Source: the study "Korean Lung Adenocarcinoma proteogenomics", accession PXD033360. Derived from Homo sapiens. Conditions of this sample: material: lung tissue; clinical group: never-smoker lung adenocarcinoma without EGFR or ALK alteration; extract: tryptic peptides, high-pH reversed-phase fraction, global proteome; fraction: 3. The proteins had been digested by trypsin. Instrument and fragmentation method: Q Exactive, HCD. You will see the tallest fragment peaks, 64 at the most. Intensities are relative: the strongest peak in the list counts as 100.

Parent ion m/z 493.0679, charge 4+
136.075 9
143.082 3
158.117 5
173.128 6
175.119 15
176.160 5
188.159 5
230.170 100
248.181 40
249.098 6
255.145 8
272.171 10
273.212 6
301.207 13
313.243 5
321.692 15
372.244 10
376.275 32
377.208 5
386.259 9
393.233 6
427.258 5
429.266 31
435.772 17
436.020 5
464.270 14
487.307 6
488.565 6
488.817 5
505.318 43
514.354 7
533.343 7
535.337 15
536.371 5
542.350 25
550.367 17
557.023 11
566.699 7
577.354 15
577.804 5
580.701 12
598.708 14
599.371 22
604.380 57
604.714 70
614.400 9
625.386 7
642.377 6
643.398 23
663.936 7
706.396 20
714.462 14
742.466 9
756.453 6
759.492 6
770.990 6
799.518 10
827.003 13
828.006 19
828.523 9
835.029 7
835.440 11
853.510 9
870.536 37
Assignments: 175.12 = y1 +R, 272.17 = y2 +P, 870.54 = y6, 435.77 = y6^2+, 614.40 = y7^2+ +K(tmt), 663.94 = y8^2+ +V, 714.46 = y9^2+ +T, 799.52 = y11^2+ +GL, 533.34 = y11^3+, 835.03 = y12^2+ +A, 557.02 = y12^3+, 301.21 = b1 +(tmt)-A, 372.24 = b2 +A, 429.27 = b3 +G, 542.35 = b4 +L, 643.40 = b5 +T, 742.47 = b6 +V, 550.37 = b7^2+ +K(tmt), 566.70 = b11^3+, 255.15 = y2-NH3, 756.45 = y5-NH3, 853.51 = y6-NH3, 427.26 = y6-NH3^2+, 625.39 = b5-H2O, 273.21 = a1, 514.35 = a4, 488.57 = precursor-H2O^4+, 488.82 = precursor-NH3^4+, 599.37 = internal-K(tmt)PSG, 230.17 = cleaved tag
Match: (tmt)-AAGLTVK(tmt)PSGK(tmt)PR 99%
Calculated monoisotopic mass: 1968.2453 Da; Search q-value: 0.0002; Source protein: Melanophilin (MLPH, Q9BV36); Protein's organism: Homo sapiens